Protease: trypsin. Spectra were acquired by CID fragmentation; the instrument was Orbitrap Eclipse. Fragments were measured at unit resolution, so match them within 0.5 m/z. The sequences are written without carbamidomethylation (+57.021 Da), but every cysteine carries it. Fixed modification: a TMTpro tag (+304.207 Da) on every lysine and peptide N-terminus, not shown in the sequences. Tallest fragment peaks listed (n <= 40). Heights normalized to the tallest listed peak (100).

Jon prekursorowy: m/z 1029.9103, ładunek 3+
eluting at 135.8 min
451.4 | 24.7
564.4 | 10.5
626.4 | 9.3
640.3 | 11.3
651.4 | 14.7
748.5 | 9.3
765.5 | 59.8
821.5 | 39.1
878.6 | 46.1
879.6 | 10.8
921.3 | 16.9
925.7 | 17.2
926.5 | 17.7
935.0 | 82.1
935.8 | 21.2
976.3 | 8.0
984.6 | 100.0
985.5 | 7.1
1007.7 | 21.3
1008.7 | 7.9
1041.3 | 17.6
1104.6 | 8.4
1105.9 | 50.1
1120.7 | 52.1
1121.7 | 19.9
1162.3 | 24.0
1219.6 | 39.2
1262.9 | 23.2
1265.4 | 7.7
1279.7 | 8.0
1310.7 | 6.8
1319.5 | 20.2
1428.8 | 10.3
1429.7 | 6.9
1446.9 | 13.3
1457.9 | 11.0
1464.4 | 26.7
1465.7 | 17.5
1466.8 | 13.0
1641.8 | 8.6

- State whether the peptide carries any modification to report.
  No modification to report.

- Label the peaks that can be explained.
  451.4 = y1; 564.4 = y2; 640.3 = b6^2+; 651.4 = y3; 748.5 = y4-NH3; 765.5 = y4; 821.5 = b9^2+; 878.6 = y5; 879.6 = y5 iso1; 926.5 = b11-NH3^2+ or b11-H2O^2+; 935.0 = b11^2+; 976.3 = b12-NH3^2+; 984.6 = b12^2+; 1007.7 = y6; 1008.7 = y6 iso1; 1041.3 = b13^2+; 1105.9 = b14^2+; 1120.7 = y7; 1121.7 = y7 iso1; 1162.3 = b15^2+; 1219.6 = b16^2+ or y8; 1262.9 = b17^2+; 1279.7 = b6; 1319.5 = b18^2+; 1446.9 = y10; 1641.8 = b9

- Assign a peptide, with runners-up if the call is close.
  GKEENISCDNLVLEINSLK
Reliability: 99%

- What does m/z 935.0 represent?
  You are looking at b11^2+ at m/z 935.0, which corresponds to the first 11 residues (GKEENISCDNL), charge 2+.

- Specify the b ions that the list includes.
  b6, b9, b11, b12, b13, b14, b15, b17 and b18.

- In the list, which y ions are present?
  y1, y2, y3, y4, y5, y6, y7 and y10.

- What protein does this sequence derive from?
  Translation initiation factor eIF2B subunit epsilon (EIF2B5, Q13144), residues 564 to 582.